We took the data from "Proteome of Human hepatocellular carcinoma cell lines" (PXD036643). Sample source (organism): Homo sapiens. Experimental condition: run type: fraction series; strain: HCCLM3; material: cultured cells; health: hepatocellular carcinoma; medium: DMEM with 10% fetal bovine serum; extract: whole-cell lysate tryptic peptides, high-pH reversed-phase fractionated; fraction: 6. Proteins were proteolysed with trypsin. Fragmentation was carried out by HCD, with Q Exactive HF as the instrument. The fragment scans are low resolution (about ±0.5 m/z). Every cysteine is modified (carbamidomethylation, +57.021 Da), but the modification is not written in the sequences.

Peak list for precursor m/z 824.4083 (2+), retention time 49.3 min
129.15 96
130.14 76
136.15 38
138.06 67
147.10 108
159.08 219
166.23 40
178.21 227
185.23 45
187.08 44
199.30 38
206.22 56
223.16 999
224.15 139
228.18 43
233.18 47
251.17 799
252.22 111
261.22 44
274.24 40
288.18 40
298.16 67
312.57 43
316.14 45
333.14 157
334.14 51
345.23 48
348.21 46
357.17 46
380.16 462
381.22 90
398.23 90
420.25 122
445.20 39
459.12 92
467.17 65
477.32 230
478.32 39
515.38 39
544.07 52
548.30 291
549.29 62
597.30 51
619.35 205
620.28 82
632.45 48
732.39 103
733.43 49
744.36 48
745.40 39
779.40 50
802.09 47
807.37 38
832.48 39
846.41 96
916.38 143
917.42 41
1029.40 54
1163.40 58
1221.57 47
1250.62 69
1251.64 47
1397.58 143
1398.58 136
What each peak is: y1 at 147.10 | y2 at 333.14 | y3 at 420.25 | y4 at 477.32 | y5 at 548.30 | y6 at 619.35 | y7 at 732.39 | y8 at 846.41 | y12 at 1250.62 | y13 at 1397.58 | b2 at 251.17 | b3 at 398.23 | b8 at 916.38 | b9 at 1029.40 | y1-H2O at 129.15 | y2-NH3 at 316.14 | b2-H2O at 233.18 | b3-H2O at 380.16 | b4-H2O at 467.17 | a2 at 223.16 | immonium W at 159.08 | b3-H2O isotope at 381.22 | y4 isotope at 478.32 | y5 isotope at 549.29 | y6 isotope at 620.28 | y7 isotope at 733.43 | b8 isotope at 917.42 | y12 isotope at 1251.64 | y13 isotope at 1398.58
Match: HLFSSTENLAAGSWK
Conf.: 0.99
Alternatives: n/a
Error: -2.0 ppm
Explained intensity: 71%
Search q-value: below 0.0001
Neutral mass: 1646.802 Da
Order not fixed by the main ion series: H1-L2, S4-E7